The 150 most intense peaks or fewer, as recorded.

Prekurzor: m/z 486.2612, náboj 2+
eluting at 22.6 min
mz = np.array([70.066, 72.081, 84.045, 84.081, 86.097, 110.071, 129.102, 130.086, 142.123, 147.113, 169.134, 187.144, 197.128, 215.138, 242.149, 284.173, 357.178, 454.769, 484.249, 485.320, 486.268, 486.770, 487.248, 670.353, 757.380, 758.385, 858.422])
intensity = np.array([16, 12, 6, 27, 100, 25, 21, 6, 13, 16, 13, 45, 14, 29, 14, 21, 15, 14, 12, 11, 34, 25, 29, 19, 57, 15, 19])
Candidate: LTSSVAEHK, probability 99%
PTMs: none; Elemental formula: C41H70N12O15; Calculated mass: 970.5084 Da; Precursor error: -0.5 ppm; Share of listed intensity explained: 71%; Bonds covered: 6 of 8; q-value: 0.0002; Species: Homo sapiens
Identified fragments: 86.10 [imm L/I] | 757.38 [y(7)] | 187.14 [a(2)] | 215.14 [b(2)] | 84.08 [imm K-NH3] | 110.07 [imm H] | 129.10 [y(1)-H2O] | 284.17 [y(2)] | 670.35 [y(6)] | 858.42 [y(8)] | 147.11 [y(1)] | 758.39 [y(7) isotope] | 197.13 [b(2)-H2O] | 484.25 [y(4)] | 72.08 [imm V] | 130.09 [y(1)-NH3] | 84.05 [imm E-H2O]

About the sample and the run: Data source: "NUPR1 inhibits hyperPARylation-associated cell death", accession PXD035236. The sample was obtained from Homo sapiens. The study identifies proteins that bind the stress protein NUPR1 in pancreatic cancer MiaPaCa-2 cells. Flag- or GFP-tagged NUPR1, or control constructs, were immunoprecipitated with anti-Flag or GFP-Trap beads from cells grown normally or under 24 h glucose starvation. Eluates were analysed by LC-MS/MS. Experimental condition: strain: MiaPaCa-2; material: cell lysate immunoprecipitate; genotype: Flag-NUPR1 overexpression; treatment: glucose starvation; time: 24 h; extract: anti-Flag immunoprecipitation. Peptides were generated by digestion with trypsin. The peptide ions were fragmented by HCD; the mass spectrometer was Q Exactive Plus.